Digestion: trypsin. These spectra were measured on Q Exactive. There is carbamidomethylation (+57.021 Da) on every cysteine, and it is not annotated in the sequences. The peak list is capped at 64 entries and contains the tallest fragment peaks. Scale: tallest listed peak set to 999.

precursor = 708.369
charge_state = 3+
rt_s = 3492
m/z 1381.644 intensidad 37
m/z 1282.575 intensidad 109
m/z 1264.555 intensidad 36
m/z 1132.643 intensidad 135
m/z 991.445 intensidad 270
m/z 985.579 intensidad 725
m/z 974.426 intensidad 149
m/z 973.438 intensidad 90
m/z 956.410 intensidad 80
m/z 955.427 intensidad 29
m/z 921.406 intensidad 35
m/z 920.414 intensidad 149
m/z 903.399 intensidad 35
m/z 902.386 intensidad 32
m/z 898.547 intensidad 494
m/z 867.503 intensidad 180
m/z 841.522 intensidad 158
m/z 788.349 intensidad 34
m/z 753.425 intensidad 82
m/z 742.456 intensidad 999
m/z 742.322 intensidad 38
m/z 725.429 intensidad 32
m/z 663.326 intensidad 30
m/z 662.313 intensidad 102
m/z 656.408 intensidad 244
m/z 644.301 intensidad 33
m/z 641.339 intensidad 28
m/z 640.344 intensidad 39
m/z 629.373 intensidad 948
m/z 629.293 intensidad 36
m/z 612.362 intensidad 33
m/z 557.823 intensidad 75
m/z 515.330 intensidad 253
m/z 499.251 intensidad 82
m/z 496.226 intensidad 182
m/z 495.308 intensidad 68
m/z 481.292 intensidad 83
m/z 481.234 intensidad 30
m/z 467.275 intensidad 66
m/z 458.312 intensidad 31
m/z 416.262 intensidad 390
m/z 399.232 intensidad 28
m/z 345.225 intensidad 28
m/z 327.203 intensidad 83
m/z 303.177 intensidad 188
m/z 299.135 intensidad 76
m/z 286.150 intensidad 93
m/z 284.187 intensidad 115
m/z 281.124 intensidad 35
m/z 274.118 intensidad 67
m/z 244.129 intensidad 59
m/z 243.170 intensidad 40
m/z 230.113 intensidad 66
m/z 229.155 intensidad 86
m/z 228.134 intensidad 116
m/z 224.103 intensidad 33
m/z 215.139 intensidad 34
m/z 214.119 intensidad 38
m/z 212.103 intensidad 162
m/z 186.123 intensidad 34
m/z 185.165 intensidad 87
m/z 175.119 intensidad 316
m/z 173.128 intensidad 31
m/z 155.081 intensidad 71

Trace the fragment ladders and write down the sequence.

The precursor appears at m/z 708.369 with charge 3+; its neutral mass is 2122.085 Da.

Here is the y series, read from the C-terminus and starting from water plus a proton (19.018):
y1 175.119: +156.101 = R
y2 303.177: +128.058 = Q
y3 416.262: +113.085 = L/I
y4 515.330: +99.068 = V
y5 629.373: +114.043 = N
y6 742.456: +113.083 = L/I
y7 841.522: +99.066 = V
y8 898.547: +57.025 = G
y9 985.579: +87.032 = S
y10 1132.643: +147.064 = F
From the last y ion to the intact peptide (MH+): 990.45 = a stretch that the mass alone does not identify

Start at 1.007 (a proton) and follow the b series from the N-terminus:
b2 155.081: +154.074 = tentatively G + P, order unknown
b3 212.103: +57.022 = G
b4 299.135: +87.032 = S
b6 499.251: +200.116 = tentatively L/I + S, or T + V, order unknown
b7 662.313: +163.062 = Y
b(n) 920.414: +258.101 = perhaps E + E
b(n) 991.445: +71.031 = A
b(n) 1282.575: +291.130 = tentatively Q + Y, order unknown
b(n) 1381.644: +99.069 = V

Sequence with mass gaps: [gap 154.074]GS[gap 200.116]Y[gap 258.101]AFSGVLNVLQR. Leu and Ile weigh the same, so both are written L.

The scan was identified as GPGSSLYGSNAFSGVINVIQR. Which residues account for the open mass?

154.074 Da is GP, whose residues add up to 154.074.
200.116 Da is SL, whose residues add up to 200.116.
258.101 Da is GSN, whose residues add up to 258.096.
The peptide's calculated mass is 2122.081 Da.

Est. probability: 99%
What each peak is:
175.119	y1
303.177	y2
416.262	y3
515.330	y4
629.373	y5
742.456	y6
841.522	y7
898.547	y8
985.579	y9
1132.643	y10
155.081	b2
212.103	b3
299.135	b4
499.251	b6
662.313	b7
920.414	b10
991.445	b11
1282.575	b14
1381.644	b15
286.150	y2-NH3
399.232	y3-NH3
725.429	y6-NH3
557.823	y10-H2O++
281.124	b4-H2O
644.301	b7-H2O
973.438	b11-H2O
974.426	b11-NH3
1264.555	b14-H2O
186.123	internal NV-CO
214.119	internal NV
228.134	internal IN
244.129	internal SGV
327.203	internal VIN